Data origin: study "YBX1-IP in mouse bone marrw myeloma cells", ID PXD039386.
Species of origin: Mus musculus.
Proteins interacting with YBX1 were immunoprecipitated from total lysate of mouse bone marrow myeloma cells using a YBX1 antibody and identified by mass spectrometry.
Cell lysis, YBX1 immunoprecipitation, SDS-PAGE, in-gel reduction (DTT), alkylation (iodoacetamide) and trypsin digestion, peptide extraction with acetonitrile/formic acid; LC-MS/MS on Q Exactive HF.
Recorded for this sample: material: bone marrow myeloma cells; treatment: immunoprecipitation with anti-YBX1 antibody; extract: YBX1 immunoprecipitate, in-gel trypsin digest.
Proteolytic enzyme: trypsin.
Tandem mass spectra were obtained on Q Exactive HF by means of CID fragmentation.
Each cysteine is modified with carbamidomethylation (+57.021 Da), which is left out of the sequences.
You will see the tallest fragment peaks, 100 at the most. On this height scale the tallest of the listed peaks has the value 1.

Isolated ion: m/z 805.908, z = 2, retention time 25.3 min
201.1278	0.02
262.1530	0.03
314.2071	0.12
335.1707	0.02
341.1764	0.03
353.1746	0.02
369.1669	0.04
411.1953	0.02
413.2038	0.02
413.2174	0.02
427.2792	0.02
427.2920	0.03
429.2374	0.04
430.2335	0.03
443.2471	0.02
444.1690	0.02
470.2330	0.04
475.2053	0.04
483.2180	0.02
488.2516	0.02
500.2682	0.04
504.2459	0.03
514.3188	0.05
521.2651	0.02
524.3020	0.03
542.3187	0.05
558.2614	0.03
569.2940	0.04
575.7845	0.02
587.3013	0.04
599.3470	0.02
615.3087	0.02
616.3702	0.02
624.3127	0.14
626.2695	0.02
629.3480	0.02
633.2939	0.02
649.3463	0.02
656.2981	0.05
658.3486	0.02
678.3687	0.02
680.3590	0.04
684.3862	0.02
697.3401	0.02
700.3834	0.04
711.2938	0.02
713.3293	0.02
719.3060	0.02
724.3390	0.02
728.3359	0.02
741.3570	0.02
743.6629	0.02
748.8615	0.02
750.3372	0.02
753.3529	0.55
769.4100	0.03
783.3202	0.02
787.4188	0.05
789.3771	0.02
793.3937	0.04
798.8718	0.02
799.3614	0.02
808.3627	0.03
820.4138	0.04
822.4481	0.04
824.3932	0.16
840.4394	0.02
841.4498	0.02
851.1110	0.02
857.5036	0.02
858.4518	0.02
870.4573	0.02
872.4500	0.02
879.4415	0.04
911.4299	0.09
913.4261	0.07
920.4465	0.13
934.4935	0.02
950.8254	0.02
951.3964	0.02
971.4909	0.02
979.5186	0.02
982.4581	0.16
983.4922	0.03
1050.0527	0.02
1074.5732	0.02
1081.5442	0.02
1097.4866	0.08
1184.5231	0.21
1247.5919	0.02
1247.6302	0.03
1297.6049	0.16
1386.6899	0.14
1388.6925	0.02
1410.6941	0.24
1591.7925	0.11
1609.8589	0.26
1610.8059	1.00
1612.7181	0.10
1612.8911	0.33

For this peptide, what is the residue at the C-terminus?
It is lysine (K).

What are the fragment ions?
314.2071,b3
413.2174,y3
427.2920,b4
429.2374,int ILSD
470.2330,y4
483.2180,y10-NH3++
514.3188,b5
629.3480,b6
656.2981,y6
697.3401,y14-NH3++
700.3834,b7
753.3529,y7
769.4100,b8-H2O
787.4188,b8
824.3932,y8
840.4394,b9-H2O
858.4518,b9
911.4299,y9
982.4581,y10
1097.4866,y11
1184.5231,y12
1297.6049,y13
1410.6941,y14
1610.8059,p

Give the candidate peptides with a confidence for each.
1. TVILSDASAPGEGEHK, probability 0.99

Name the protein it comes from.
5'-3' exoribonuclease 2 (Xrn2, Q9DBR1), residues 192 to 207.

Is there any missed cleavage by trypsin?
No missed sites.

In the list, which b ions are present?
b3, b4, b5, b6, b7, b8 and b9.

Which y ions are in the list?
y3, y4, y6, y7, y8, y9, y10, y11, y12, y13 and y14.